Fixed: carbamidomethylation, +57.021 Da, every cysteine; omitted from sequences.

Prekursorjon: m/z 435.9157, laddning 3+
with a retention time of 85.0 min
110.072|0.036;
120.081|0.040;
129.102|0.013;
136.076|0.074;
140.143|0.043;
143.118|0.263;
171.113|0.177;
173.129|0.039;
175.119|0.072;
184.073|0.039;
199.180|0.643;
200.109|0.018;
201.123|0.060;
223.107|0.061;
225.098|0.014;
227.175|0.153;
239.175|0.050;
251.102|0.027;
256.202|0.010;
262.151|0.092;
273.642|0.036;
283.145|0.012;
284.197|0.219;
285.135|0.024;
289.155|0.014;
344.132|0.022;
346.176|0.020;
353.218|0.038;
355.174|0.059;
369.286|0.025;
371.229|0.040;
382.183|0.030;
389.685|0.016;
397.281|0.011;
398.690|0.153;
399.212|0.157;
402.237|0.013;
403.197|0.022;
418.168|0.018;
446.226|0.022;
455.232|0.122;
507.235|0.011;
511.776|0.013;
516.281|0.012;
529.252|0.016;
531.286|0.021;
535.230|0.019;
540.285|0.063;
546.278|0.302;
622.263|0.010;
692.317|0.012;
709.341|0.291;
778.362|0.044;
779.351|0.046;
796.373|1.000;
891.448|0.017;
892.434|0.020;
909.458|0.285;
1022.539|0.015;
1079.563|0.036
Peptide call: ILGLISYFHSR (high, 99%)
Chemical formula: C62H96N16O15 | Calculated monoisotopic mass: 1304.7241 Da | Precursor error: +0.9 ppm | Bonds covered: 9 of 10 | Organism: Phaffia rhodozyma
Ions assigned: {"175.119": "y1", "262.151": "y2", "399.212": "y3", "200.109": "y3++", "546.278": "y4", "273.642": "y4++", "709.341": "y5", "355.174": "y5++", "796.373": "y6", "398.690": "y6++", "909.458": "y7", "455.232": "y7++", "1022.539": "y8", "511.776": "y8++", "1079.563": "y9", "540.285": "y9++", "227.175": "b2", "284.197": "b3", "397.281": "b4", "382.183": "y3-NH3", "529.252": "y4-NH3", "692.317": "y5-NH3", "778.362": "y6-H2O", "779.351": "y6-NH3", "389.685": "y6-H2O++", "891.448": "y7-H2O", "892.434": "y7-NH3", "446.226": "y7-H2O++", "199.180": "a2", "256.202": "a3", "369.286": "a4", "143.118": "LG-CO internal", "171.113": "LG internal", "173.129": "IS-CO internal", "201.123": "IS internal", "223.107": "SY-CO internal", "225.098": "HS internal", "251.102": "SY internal", "285.135": "FH internal", "371.229": "GLIS internal", "535.230": "SYFH internal", "110.072": "imm H", "120.081": "imm F", "136.076": "imm Y"}

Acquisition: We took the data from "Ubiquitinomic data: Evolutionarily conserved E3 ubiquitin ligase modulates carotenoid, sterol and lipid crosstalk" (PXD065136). The sample was obtained from Phaffia rhodozyma. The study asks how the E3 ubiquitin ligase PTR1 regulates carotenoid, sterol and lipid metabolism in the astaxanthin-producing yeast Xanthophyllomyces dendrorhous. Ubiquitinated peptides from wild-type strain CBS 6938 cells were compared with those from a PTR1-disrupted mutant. Conditions of this sample: strain: CBS 6938; genotype: wild type; material: cells; time: 12 h culture; extract: K-ε-GG ubiquitin remnant peptide enrichment. Enzymatic digestion was performed using trypsin. Instrument: Q Exactive HF-X (fragmentation by HCD).